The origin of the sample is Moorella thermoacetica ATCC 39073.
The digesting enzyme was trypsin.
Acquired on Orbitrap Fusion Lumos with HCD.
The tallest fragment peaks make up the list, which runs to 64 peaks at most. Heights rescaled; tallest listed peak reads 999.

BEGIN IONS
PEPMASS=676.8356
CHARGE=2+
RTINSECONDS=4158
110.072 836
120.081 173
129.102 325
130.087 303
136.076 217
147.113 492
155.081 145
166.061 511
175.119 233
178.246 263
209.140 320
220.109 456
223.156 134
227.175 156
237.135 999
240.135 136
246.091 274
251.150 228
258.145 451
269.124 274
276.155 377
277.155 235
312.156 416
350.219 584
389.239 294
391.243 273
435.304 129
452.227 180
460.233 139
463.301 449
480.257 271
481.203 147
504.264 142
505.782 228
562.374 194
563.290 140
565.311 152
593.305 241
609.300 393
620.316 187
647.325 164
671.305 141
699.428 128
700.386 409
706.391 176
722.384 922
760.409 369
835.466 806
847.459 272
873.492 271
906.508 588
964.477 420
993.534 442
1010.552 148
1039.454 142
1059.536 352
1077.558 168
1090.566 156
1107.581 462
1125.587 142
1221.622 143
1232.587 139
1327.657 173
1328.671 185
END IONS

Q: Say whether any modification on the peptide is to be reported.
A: No modifications to list.

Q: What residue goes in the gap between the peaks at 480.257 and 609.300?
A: The gap equals 129.043 and corresponds to glutamate (E), which has a residue mass of 129.043.

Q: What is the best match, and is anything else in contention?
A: MNNSAILEGFTR, probability 0.99

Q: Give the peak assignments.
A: imm(F) 120.081, y1 175.119, b2 246.091, y4 480.257, y5 609.300, y6 722.384, y7 835.466, y8 906.508, y9 993.534, y10 1107.581, y11 1221.622
Probable co-eluting peptide: VHLIVHPGNPDFPVDIEK (3+, m/z 676.03): y1 147.113, b2 237.135, y2 276.155, b3 350.219, y3 389.239, b4 463.301, y4 504.264, b5 562.374, b6 699.428, y6 700.386, y7 847.459, y9 1059.536, y12 1327.657